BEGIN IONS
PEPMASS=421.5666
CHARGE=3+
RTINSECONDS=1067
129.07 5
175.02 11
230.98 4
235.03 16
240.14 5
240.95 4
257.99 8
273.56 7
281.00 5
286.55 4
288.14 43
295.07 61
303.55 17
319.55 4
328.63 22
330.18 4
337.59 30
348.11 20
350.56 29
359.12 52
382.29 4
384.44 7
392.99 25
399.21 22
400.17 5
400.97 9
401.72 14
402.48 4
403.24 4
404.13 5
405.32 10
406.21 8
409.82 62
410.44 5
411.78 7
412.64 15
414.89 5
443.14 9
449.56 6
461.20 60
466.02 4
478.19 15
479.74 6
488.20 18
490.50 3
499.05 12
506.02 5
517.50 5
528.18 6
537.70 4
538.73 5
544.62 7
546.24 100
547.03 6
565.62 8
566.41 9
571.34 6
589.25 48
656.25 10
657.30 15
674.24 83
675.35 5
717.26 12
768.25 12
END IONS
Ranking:
1. HPLLQQEELR (prob. 99%)
Modified residues: none; Monoisotopic mass: 1261.6779 Da; Share of listed intensity explained: 63%; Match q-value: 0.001; Termini: one end was not made by the enzyme
Peaks accounted for: y4 = 546.24, y5 = 674.24, b5^2 = 295.07, b4 = 461.20, b6^2 = 359.12, b5 = 589.25, y2 = 288.14, y5^2 = 337.59, y5-H2O^2 = 328.63, y3-H2O = 399.21, b3 = 348.11, b8^2 = 488.20, b2 = 235.03, y6^2 = 401.72, b6 = 717.26, y1 = 175.02, y5-H2O = 656.25, b4-H2O = 443.14, y4^2 = 273.56, y4-H2O = 528.18, y5 13C = 675.35, b3-H2O = 330.18

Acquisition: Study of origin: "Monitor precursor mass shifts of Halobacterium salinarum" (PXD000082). Species in the dataset: Halobacterium salinarum and Homo sapiens. The study monitors systematic precursor mass shifts in high-resolution LC-MS/MS proteomics data, using tryptic digests of Halobacterium salinarum NRC-1 lysates, including a gas vesicle-depleted lysate, and human lung adenocarcinoma cell line lysates. This run is a gas vesicle-depleted lysate of H. salinarum NRC-1. Peptides were generated by digestion with trypsin. The instrument in this experiment was LTQ Orbitrap; ions were fragmented by CID. The fragment scans are low resolution (about ±0.5 m/z).